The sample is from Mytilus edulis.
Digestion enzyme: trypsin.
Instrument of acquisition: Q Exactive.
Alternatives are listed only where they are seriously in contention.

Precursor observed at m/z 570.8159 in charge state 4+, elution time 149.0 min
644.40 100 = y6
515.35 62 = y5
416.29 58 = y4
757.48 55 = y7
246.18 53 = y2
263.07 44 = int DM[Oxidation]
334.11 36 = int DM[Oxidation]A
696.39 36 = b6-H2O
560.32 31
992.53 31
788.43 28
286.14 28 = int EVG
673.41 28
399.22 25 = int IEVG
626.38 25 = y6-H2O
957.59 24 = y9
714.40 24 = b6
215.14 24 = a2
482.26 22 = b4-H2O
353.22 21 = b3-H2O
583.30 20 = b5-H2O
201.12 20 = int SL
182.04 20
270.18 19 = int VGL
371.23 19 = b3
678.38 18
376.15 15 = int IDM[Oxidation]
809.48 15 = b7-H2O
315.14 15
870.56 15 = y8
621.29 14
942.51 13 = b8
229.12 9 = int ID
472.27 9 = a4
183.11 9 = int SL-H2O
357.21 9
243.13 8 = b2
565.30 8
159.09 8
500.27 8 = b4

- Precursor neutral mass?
  Multiplying (m/z − 1.00728) by 4 gives a neutral mass of 2279.234 Da.

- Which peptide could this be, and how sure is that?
  - EIKETLIDM[Oxidation]AYSLIEVGLVK (confidence 0.99)

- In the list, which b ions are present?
  b2, b3, b4, b6 and b8.

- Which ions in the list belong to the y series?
  y2, y4, y5, y6, y7, y8 and y9.